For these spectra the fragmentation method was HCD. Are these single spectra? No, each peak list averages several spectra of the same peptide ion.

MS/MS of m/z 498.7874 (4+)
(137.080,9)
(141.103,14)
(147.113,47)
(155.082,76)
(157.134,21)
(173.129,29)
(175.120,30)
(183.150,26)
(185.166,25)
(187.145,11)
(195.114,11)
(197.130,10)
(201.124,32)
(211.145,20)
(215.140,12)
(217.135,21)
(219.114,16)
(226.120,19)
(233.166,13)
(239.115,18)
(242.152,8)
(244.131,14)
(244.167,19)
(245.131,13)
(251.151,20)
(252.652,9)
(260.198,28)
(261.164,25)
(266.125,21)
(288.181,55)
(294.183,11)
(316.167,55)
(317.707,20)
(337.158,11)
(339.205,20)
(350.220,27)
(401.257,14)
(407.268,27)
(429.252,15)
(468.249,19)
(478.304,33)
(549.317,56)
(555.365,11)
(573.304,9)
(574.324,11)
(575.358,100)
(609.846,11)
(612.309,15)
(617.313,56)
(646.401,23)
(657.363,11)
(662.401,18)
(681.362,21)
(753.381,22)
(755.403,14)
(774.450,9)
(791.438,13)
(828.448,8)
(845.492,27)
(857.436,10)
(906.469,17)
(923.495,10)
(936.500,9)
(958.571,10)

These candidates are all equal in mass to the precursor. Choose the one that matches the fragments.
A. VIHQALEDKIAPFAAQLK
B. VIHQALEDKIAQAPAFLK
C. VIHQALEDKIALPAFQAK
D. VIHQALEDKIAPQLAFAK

Chosen: B (VIHQALEDKIAQAPAFLK). How many b and y ions does each candidate match? 14 for A, 17 for B, 12 for C and 13 for D.

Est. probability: 99%
Assignments: y1 (147.113), a2 (185.166), int. AF (219.114), int. FL-28 (233.166), int. DK (244.131), int. IH (251.151), y2 (260.198), int. FL (261.164), int. HQ (266.125), y5^2+ (288.181), int. PAF (316.167), int. HQA (337.158), b3 (350.220), y3 (407.268), int. PAFL (429.252), y4 (478.304), b5 (549.317), b10^2+ (574.324), y5 (575.358), b11^2+ (609.846), y6 (646.401), y12-17^2+ (657.363), b6 (662.401), y7 (774.450), b7 (791.438), y8 (845.492), b8 (906.469), y9 (958.571)